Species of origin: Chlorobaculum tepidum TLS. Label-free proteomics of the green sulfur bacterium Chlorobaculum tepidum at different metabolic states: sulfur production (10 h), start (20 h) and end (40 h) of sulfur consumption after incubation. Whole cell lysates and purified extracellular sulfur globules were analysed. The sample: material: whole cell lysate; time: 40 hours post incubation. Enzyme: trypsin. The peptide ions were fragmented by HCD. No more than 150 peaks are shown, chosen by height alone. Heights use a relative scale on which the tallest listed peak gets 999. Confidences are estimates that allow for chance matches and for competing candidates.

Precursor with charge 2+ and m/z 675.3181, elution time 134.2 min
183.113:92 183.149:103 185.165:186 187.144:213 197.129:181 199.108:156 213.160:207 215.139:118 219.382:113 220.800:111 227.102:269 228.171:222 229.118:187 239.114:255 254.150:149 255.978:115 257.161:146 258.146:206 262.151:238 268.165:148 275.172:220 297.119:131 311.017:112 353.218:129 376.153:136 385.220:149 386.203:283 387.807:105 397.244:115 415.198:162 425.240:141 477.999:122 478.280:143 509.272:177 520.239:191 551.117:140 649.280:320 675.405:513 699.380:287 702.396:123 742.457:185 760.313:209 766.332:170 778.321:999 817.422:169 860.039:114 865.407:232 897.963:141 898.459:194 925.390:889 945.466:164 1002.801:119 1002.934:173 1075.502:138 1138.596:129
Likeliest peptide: [Gln->pyro-Glu]-QISLFEEEESR (confidence 0.90)
Error: +5.2 ppm; Intensity explained: 29%; Cleavages seen: 5 of 10; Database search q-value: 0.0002
Annotation:
| m/z | ion |
|---|---|
| 197.13 | a2 |
| 262.15 | y2 |
| 397.24 | a4 |
| 425.24 | b4 |
| 520.24 | y4 |
| 649.28 | y5 |
| 760.31 | y6-H2O |
| 778.32 | y6 |
| 925.39 | y7 |